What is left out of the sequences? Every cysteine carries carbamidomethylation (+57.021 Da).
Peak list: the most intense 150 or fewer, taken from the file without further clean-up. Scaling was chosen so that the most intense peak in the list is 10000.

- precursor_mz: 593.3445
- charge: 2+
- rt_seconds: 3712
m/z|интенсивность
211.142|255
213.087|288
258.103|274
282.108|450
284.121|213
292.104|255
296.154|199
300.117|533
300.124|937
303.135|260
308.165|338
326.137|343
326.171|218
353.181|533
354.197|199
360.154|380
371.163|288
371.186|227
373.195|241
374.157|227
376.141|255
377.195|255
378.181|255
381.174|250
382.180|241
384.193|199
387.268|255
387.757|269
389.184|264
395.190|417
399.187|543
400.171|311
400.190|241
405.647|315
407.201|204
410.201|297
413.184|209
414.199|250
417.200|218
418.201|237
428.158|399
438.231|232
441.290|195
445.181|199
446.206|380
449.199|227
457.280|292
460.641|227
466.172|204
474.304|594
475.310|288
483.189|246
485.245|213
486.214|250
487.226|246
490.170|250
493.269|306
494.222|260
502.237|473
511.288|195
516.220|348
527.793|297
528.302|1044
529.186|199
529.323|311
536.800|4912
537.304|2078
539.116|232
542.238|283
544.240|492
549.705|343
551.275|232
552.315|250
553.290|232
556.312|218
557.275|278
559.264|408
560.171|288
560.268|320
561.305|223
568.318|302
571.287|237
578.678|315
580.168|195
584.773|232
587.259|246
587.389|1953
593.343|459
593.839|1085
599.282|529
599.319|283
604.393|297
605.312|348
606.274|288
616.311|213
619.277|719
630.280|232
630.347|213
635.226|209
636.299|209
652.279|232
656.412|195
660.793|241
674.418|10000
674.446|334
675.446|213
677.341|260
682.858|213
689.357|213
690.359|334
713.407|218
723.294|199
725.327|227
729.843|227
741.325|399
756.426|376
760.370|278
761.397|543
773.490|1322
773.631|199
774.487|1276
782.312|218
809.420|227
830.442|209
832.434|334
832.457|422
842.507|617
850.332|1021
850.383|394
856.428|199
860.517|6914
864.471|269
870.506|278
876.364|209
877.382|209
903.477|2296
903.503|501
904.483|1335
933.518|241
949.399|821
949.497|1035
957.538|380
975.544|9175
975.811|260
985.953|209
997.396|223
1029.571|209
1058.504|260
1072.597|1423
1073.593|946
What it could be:
1. IPDSVSISVLR: 0.99
Modified residues: none
Theoretical neutral mass: 1184.6765 Da
Error: -1.7 ppm
Intensity explained: 53%
Bonds covered: 8 of 10
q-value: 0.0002
Precursor neutral mass: 1184.674 Da
Residues whose order the peaks leave open: V9-R11
Labelled peaks: 211.142 (b2); 213.087 (internal PD); 282.108 (internal PDS-18); 300.117 (internal PDS); 308.165 (b3-18); 326.171 (b3); 387.268 (y3); 395.190 (b4-18); 399.187 (internal PDSV); 400.190 (internal PDSV isotope); 457.280 (y4-17); 474.304 (y4); 475.310 (y4 isotope); 486.214 (internal PDSVS); 527.793 (y10-18^2); 536.800 (y10^2); 537.304 (y10^2 isotope); 587.389 (y5); 593.343 (precursor^2); 656.412 (y6-18); 674.418 (y6); 773.490 (y7); 774.487 (y7 isotope); 842.507 (y8-18); 860.517 (y8); 957.538 (y9-18); 975.544 (y9); 1072.597 (y10); 1073.593 (y10 isotope)

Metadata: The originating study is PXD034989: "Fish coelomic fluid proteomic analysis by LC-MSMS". The sample was digested using trypsin. Acquired on timsTOF Pro.